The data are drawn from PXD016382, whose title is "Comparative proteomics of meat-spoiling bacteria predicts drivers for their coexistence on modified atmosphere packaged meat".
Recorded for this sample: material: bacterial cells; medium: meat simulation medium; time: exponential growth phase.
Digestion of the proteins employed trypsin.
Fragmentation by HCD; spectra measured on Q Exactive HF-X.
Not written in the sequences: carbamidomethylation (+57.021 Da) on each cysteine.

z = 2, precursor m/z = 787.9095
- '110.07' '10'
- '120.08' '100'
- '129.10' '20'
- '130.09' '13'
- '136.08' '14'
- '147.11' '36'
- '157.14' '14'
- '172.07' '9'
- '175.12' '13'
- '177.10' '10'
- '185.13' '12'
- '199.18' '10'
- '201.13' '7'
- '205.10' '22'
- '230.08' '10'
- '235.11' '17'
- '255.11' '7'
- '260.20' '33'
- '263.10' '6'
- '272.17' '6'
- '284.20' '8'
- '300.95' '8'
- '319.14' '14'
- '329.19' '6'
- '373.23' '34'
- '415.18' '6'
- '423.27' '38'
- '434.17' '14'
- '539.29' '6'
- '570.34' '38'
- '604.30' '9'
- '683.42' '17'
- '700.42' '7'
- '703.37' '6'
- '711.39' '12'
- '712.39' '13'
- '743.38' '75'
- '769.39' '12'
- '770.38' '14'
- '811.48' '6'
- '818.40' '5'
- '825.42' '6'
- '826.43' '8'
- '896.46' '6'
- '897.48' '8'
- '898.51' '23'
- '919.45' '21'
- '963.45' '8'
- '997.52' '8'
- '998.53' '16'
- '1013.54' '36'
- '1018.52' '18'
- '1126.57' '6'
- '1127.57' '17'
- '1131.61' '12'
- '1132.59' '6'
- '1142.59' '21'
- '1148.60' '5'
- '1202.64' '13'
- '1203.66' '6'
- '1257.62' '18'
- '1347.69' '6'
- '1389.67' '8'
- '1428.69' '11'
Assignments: [(147.11, "y1"), (604.30, "y6"), (703.37, "y7"), (818.40, "y8"), (919.45, "y9"), (1018.52, "y10"), (1131.61, "y11"), (1202.64, "y12"), (172.07, "b2"), (129.10, "y1-H2O"), (130.09, "y1-NH3"), (255.11, "b3-H2O"), (539.29, "b6-NH3")]
Top hit: GNTVALVTDVGGIDDK via the M+1 peak
P(correct): 0.25
Alternatives: GN[Deamidated]TVALVTDVGGIDDK [0.15]
Observed mass: 1573.804 Da (M+1 peak)